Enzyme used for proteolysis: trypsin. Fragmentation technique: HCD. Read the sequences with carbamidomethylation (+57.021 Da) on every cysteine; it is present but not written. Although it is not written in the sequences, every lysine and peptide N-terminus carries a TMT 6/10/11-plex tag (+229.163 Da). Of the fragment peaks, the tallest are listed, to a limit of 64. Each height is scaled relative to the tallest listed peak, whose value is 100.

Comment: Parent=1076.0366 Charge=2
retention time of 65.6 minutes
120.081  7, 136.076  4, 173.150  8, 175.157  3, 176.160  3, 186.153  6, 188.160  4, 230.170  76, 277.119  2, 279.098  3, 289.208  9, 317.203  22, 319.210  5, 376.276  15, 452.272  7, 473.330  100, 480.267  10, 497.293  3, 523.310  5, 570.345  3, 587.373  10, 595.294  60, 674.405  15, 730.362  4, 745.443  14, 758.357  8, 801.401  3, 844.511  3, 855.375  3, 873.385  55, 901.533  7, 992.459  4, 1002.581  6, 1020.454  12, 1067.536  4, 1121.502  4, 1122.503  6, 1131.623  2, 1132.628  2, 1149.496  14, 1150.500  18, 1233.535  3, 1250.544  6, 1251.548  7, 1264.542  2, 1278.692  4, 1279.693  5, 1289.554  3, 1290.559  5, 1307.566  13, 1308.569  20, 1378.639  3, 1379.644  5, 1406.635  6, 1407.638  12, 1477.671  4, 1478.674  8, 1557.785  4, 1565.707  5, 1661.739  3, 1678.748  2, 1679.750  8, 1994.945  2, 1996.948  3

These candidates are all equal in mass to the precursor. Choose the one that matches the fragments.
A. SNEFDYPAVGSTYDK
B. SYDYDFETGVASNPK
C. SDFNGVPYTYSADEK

B: SYDYDFETGVASNPK.

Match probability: 0.99
Peak labels:
immonium F	120.081
immonium Y	136.076
whole tag	230.170
int(FE)	277.119
int(YD)	279.098
a1	289.208
b1	317.203
y1	376.276
a2	452.272
y2	473.330
b2	480.267
y3-NH3	570.345
y3	587.373
b3	595.294
y4	674.405
a4	730.362
y5	745.443
b4	758.357
y6	844.511
b5-H2O	855.375
b5	873.385
y7	901.533
a6	992.459
y8	1002.581
b6	1020.454
a7	1121.502
a7 13C	1122.503
y9	1131.623
y9 13C	1132.628
b7	1149.496
b7 13C	1150.500
b8	1250.544
b8 13C	1251.548
y10	1278.692
y10 13C	1279.693
b9-H2O	1289.554
b9	1307.566
b9 13C	1308.569
a10	1378.639
a10 13C	1379.644
b10	1406.635
b11	1477.671
b13	1678.748